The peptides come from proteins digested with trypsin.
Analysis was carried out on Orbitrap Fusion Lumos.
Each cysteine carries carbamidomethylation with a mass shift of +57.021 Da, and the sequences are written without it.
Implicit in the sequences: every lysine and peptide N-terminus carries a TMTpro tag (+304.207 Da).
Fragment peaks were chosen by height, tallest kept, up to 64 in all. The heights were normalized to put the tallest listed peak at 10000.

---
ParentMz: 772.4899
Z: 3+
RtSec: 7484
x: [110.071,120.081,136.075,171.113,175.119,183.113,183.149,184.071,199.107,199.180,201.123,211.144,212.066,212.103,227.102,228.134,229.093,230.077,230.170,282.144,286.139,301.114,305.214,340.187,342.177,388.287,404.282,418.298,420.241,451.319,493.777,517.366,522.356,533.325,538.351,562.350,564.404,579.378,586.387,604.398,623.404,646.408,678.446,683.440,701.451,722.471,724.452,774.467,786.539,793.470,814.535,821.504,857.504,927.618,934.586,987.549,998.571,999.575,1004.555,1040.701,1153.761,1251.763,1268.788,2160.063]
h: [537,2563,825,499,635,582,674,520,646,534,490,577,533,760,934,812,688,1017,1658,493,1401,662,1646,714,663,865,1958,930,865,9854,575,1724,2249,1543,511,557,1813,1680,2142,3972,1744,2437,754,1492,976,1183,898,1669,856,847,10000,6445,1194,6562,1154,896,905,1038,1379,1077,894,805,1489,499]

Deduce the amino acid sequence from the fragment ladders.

Since the precursor at m/z 772.4899 has charge 3+, its neutral mass is 2314.448 Da.

Reading from the C-terminal end, the y series starts at water plus a proton (19.018):
y1 451.319: +432.301 = K(+304.21)
y2 522.356: +71.037 = A
y3 623.404: +101.048 = T
y4 724.452: +101.048 = T
y5 821.504: +97.052 = P
y6 934.586: +113.082 = L/I
From the last y ion to the intact peptide (MH+): 1380.87 = an unread stretch

Series: b; read from: N-terminus; start: a proton (1.007):
b1 404.282: +403.275 = V with the terminal +304.21
b2 517.366: +113.084 = L/I
b3 604.398: +87.032 = S
b4 701.451: +97.053 = P
b5 814.535: +113.084 = L/I
b6 927.618: +113.083 = L/I
b7 1040.701: +113.083 = L/I
b9 1268.788: +228.087 = tentatively M + P, or N + N, order unknown

The complement of y 934.586 lies 113.09 from b 1268.788: L/I

Together the steps give VLSPLLL<gap 228.087>LLPTTAK, with each open stretch written as its mass. I and L are not distinguished.

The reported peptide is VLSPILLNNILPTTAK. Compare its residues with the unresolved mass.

228.087: NN, 228.086 by calculation
Calculated mass 2314.448 Da; observed 2314.448 Da.

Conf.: almost certain, 99%
Peak annotations:
- y1, 451.319
- y2, 522.356
- y3, 623.404
- y4, 724.452
- y5, 821.504
- y6, 934.586
- b1, 404.282
- b2, 517.366
- b3, 604.398
- b4, 701.451
- b5, 814.535
- b6, 927.618
- b7, 1040.701
- b9, 1268.788
- b3-H2O, 586.387
- b4-H2O, 683.440
- b9-NH3, 1251.763
- a5, 786.539
- internal PT-CO, 171.113
- internal LS-H2O, 183.113
- internal PI-CO, 183.149
- internal PT, 199.107
- internal LS, 201.123
- internal PI, 211.144
- internal LN, 228.134
- internal NN, 229.093
- internal LNN, 342.177
- tag ion, 305.214